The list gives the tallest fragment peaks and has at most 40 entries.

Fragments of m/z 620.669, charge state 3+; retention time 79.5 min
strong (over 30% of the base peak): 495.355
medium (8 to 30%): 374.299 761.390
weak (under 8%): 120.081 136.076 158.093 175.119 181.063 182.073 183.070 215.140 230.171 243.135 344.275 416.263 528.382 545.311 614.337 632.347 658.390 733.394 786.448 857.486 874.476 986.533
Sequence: (tmt)-TVDSELEAQIEQLR, 0.99
Modifications: a TMT 6/10/11-plex tag on the N-terminus; Formula: C76[13C]4H135N20[15N]O29; Theoretical neutral mass: 1858.9839 Da; Intensity explained: 20%; Protein: Arfaptin (Arfip, Q9VGQ8); Protein positions: 138-151; Protein's organism: Drosophila melanogaster; Precursor neutral mass: 1858.985 Da; Order not fixed by the main ion series: T1-D3, I10-E11, Q12-L13
Fragment assignments:
761.390 → b5
545.311 → b3
175.119 → y1
230.171 → cleaved tag
658.390 → y5
632.347 → b4
733.394 → a5
857.486 → y7
874.476 → b6
786.448 → y6
158.093 → y1-NH3
416.263 → y3
986.533 → y8
614.337 → b4-H2O

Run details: Sample from Drosophila melanogaster. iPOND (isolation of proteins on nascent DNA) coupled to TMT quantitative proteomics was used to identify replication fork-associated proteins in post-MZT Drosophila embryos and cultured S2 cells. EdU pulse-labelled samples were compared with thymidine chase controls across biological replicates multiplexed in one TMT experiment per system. Sample conditions: extract: iPOND streptavidin pull-down of EdU-labelled nascent chromatin; multiplexed conditions: EdU pulse and thymidine chase replicates. Proteolysis: trypsin. MS/MS fragmentation: HCD.